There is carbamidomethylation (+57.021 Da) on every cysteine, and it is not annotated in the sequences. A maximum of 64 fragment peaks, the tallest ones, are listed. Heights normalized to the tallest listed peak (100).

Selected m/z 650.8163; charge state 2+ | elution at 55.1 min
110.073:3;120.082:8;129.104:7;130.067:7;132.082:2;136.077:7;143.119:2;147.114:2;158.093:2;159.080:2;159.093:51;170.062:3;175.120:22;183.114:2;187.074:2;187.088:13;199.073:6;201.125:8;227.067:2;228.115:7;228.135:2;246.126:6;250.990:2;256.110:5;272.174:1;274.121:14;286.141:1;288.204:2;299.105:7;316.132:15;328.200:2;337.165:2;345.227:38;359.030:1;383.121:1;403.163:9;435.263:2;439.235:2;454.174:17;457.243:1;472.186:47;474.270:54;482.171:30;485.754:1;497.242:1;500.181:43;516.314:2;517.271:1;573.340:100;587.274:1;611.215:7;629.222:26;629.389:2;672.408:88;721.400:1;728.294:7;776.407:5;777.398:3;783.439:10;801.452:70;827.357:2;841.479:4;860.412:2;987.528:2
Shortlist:
* (pyro)-QDSWEVVEGLR (very high)
PTMs: cyclisation to pyroglutamate on the N-terminus; Formula: C57H85N15O20; Calculated mass: 1299.6095 Da; Matched intensity: 83%; Cleavages seen: 9 of 10; Protein match: Oxysterol-binding protein-related protein 3 (OSBPL3, Q9H4L5); Species: Homo sapiens; Observed mass: 1299.618 Da; Residues the ladder does not order: Q1-D2
Fragment ions: y1+ 175.120, y2+ 288.204, y3+ 345.227, y4+ 474.270, y5+ 573.340, y6+ 672.408, y7+ 801.452, y8+ 987.528, b2+ 227.067, b4+ 500.181, b5+ 629.222, b6+ 728.294, b7+ 827.357, y1-NH3+ 158.093, y3-NH3+ 328.200, y4-NH3+ 457.243, y7-H2O+ 783.439, y8-NH3++ 485.754, b4-H2O+ 482.171, b5-H2O+ 611.215, a2+ 199.073, a4+ 472.186, EG internal 187.074, SW-CO internal 246.126, SW-H2O internal 256.110, SW internal 274.121, VEG internal 286.141, WE internal 316.132, SWE internal 403.163, Imm-W 159.093

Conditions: The sample material stems from Homo sapiens. Enzyme: trypsin. Frag. method: HCD.